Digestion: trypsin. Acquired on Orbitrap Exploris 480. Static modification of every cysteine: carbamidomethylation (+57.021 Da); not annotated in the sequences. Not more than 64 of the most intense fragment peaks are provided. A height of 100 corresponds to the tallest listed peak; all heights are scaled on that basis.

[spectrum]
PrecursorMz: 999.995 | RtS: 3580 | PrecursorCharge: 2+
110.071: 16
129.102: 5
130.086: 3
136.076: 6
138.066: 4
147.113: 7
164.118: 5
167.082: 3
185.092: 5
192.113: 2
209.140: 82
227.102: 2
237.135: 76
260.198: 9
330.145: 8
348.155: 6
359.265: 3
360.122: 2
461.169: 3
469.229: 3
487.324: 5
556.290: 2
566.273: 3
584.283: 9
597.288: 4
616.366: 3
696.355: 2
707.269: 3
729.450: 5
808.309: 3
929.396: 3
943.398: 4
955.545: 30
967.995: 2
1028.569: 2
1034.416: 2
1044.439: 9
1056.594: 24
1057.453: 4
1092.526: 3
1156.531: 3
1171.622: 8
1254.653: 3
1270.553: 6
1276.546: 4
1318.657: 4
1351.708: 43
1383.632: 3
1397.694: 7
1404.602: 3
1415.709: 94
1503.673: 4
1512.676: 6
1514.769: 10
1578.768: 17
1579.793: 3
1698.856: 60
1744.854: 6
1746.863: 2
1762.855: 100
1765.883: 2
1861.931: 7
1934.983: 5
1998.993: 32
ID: HVPSYPM[Oxidation]DTPELEQVLK
Confidence: very high, 99%
PTMs: oxidation on M7
Calculated monoisotopic mass: 1997.9768 Da
Bond coverage: 14 of 16
Termini: one end was not made by the enzyme
Residues whose order the peaks leave open: P3-S4, P10-E11
Peak labels:
110.071 → imm. H
129.102 → y1-H2O
130.086 → y1-NH3
136.076 → imm. Y
147.113 → y1
167.082 → PS-H2O internal
185.092 → PS internal
209.140 → a2
227.102 → PE internal
237.135 → b2
260.198 → y2
330.145 → PSY-H2O internal
348.155 → PSY internal
359.265 → y3
360.122 → PM[Oxidation]D internal
461.169 → PM[Oxidation]DT internal
469.229 → PELE internal
487.324 → y4
556.290 → a5
566.273 → b5-H2O
584.283 → b5
597.288 → PELEQ internal
616.366 → y5
696.355 → PELEQV internal
707.269 → PSYPM[Oxidation]D internal
729.450 → y6
943.398 → b8
955.545 → y8
967.995 → p-CH4SO 2+
1044.439 → b9
1056.594 → y9
1171.622 → y10
1254.653 → y11-CH4SO
1270.553 → b11
1318.657 → y11
1351.708 → y12-CH4SO
1383.632 → b12
1397.694 → y12-H2O
1415.709 → y12
1512.676 → b13
1514.769 → y13-CH4SO
1578.768 → y13
1698.856 → y15-CH4SO
1744.854 → y15-H2O
1762.855 → y15
1861.931 → y16
1998.993 → p